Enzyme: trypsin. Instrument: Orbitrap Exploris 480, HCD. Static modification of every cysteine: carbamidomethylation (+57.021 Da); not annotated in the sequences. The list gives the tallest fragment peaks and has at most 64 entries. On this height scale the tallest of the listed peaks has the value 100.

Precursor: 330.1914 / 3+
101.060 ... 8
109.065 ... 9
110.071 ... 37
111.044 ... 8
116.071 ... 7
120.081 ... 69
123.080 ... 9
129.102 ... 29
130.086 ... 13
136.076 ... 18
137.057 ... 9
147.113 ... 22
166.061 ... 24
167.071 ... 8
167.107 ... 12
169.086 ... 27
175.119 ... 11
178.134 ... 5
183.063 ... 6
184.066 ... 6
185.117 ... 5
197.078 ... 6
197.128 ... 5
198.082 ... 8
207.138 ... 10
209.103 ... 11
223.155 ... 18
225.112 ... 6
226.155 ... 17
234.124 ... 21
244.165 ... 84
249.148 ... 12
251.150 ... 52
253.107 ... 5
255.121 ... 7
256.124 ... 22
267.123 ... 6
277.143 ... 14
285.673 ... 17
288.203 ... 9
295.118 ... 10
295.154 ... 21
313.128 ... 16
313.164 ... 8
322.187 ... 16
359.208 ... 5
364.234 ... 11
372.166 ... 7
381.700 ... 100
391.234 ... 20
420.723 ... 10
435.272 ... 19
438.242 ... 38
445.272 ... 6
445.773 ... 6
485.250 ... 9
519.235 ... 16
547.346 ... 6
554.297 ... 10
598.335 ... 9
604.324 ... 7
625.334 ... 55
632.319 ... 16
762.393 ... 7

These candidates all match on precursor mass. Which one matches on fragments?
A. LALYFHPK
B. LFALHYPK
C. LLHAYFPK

Final answer: C, LLHAYFPK. b and y ions with a match: 3 for A, 4 for B and 11 for C.

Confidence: 99%
Fragment matches: 110.071 Imm-H, 120.081 Imm-F, 129.102 y1-18, 130.086 y1-17, 136.076 Imm-Y, 147.113 y1, 209.103 internal HA, 223.155 internal LH-28, 226.155 y2-18, 244.165 y2, 251.150 internal LH, 322.187 internal LHA, 364.234 b3, 372.166 internal HAY, 381.700 y6^2+, 391.234 y3, 435.272 b4, 438.242 y7^2+, 485.250 internal LHAY, 519.235 internal HAYF, 554.297 y4, 598.335 b5, 625.334 y5, 762.393 y6